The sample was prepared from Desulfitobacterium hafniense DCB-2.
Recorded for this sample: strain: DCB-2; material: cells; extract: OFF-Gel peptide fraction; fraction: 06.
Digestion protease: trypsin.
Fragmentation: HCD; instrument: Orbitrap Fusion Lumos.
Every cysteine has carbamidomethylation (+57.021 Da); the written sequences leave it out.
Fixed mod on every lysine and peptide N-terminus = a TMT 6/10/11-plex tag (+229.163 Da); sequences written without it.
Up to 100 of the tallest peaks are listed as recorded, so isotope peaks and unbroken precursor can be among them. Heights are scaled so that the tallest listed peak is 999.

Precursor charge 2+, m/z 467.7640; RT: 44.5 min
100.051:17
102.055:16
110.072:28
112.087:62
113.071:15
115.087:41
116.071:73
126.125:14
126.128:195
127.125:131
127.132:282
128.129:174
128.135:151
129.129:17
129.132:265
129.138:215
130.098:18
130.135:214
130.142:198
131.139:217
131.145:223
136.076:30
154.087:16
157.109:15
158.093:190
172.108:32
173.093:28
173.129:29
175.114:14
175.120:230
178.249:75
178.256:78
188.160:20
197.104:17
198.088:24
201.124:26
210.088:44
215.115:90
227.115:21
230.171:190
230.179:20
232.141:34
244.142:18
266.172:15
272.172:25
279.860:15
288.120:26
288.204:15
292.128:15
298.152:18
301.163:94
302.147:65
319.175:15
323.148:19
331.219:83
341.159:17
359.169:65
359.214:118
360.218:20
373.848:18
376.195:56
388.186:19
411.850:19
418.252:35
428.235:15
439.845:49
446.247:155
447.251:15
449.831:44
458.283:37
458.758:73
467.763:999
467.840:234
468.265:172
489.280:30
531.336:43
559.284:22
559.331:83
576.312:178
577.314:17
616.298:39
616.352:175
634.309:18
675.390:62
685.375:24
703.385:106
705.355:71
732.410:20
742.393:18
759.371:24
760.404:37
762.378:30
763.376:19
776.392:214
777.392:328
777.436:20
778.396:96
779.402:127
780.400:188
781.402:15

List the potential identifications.
ESIGSGR
Conf.: 99%

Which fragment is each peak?
102.055  imm. E
112.087  imm. R-NH3
126.125  tag reporter
126.128  tag reporter
127.125  tag reporter
127.132  tag reporter
128.129  tag reporter
128.135  tag reporter
129.129  tag reporter
129.132  tag reporter
129.138  tag reporter
130.135  tag reporter
130.142  tag reporter
131.139  tag reporter
131.145  tag reporter
157.109  y1-H2O
158.093  y1-NH3
173.129  SI-CO internal
175.120  y1
201.124  SI internal
215.115  y2-NH3
230.171  whole tag
232.141  y2
301.163  y3-H2O
302.147  y3-NH3
319.175  y3
331.219  a1
359.169  y4-NH3
359.214  b1
360.218  b1 isotope
376.195  y4
418.252  a2
428.235  b2-H2O
446.247  b2
447.251  b2 isotope
458.758  precursor-H2O++
467.763  precursor++
468.265  precursor++ isotope
489.280  y5
531.336  a3
559.284  y6-NH3
559.331  b3
576.312  y6
577.314  y6 isotope
616.352  b4
675.390  a5
685.375  b5-H2O
703.385  b5
732.410  a6
742.393  b6-H2O
760.404  b6

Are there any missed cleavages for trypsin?
Zero missed sites.

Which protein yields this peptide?
Helix-turn-helix domain-containing protein (Dhaf_0353, B8G1P7), residues 80 to 86.

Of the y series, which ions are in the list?
y1, y2, y3, y4, y5 and y6.

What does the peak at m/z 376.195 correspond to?
mz=376.195; ion=y4; description=the last 4 residues (GSGR), charge 1+